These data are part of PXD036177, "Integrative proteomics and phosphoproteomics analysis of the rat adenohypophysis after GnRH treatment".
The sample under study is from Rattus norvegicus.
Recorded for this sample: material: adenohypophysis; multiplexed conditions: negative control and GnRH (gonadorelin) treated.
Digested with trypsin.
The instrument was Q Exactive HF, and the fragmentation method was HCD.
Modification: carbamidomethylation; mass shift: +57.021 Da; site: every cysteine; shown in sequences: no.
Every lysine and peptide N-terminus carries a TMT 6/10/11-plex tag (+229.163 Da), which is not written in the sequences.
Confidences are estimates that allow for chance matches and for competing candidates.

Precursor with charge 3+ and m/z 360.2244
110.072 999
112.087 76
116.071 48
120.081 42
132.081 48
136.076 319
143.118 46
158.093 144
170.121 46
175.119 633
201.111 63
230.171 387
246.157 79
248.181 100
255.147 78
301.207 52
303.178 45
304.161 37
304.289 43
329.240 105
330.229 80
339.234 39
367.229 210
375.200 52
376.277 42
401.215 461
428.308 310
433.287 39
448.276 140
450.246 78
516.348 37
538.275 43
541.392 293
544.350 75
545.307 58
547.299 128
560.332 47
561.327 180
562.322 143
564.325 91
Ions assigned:
110.072,imm(H)
112.087,imm(R-NH3)
158.093,y1-NH3
175.119,y1
201.111,y3^2+
230.171,whole tag
304.161,y2
329.240,b1
401.215,y3
428.308,b2
538.275,y4
541.392,b3
Rank 1: VVLHPER [very high, 98%]
Chemical formula: C46[13C]4H84N13[15N]O12; Theoretical neutral mass: 1077.6498 Da; Precursor mass error: +1.5 ppm; Matched intensity: 60%; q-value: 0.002; From protein: Haptoglobin (Hp, P06866); Residues: 177-183; Observed mass: 1077.651 Da; Order not fixed by the main ion series: none